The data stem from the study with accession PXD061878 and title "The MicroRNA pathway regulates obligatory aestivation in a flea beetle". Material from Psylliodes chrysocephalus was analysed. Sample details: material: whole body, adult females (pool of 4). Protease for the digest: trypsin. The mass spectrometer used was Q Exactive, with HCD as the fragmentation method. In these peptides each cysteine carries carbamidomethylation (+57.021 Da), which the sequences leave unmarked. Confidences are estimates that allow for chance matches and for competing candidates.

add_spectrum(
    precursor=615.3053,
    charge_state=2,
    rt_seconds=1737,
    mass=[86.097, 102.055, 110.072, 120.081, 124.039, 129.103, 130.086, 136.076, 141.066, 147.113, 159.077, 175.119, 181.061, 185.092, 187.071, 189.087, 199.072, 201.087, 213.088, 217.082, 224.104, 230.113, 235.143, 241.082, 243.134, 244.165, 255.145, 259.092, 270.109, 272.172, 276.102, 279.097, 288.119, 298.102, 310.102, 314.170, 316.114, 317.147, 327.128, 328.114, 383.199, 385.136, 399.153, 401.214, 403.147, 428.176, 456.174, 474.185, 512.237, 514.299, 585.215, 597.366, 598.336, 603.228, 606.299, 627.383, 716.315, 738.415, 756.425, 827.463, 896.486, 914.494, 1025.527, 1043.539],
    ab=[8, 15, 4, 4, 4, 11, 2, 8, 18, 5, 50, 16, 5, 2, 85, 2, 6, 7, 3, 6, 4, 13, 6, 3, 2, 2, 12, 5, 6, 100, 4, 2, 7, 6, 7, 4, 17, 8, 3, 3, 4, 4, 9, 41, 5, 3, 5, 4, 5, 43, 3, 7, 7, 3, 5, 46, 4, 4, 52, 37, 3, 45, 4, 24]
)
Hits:
1. GEESAELLEPR (firm, 99%)
Modifications: none
Molecular formula: C51H84N14O21
Precursor error: +2.0 ppm
Cleavages seen: 9 of 10
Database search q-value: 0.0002
Species: Psylliodes chrysocephalus
Precursor neutral mass: 1228.596 Da
Residues the ladder does not order: G1-E2
Peaks accounted for: [(272.17, "y2"), (187.07, "b2"), (756.43, "y6"), (159.08, "a2"), (627.38, "y5"), (914.49, "y8"), (514.30, "y4"), (401.21, "y3"), (827.46, "y7"), (1043.54, "y9"), (316.11, "b3"), (175.12, "y1"), (102.06, "imm(E)"), (255.15, "y2-NH3"), (86.10, "imm(L/I)"), (288.12, "a3"), (201.09, "int(AE)"), (217.08, "int(ES)"), (298.10, "b3-H2O"), (199.07, "int(ES-H2O)"), (403.15, "b4"), (456.17, "b5-H2O"), (259.09, "int(EE)"), (606.30, "precursor-H2O^2"), (1025.53, "y9-H2O"), (385.14, "b4-H2O"), (716.32, "b7"), (738.42, "y6-H2O"), (474.19, "b5"), (314.17, "int(AEL)"), (585.22, "b6-H2O"), (603.23, "b6"), (896.49, "y8-H2O"), (241.08, "int(EE-H2O)"), (243.13, "int(EL)"), (189.09, "int(ES-CO)")]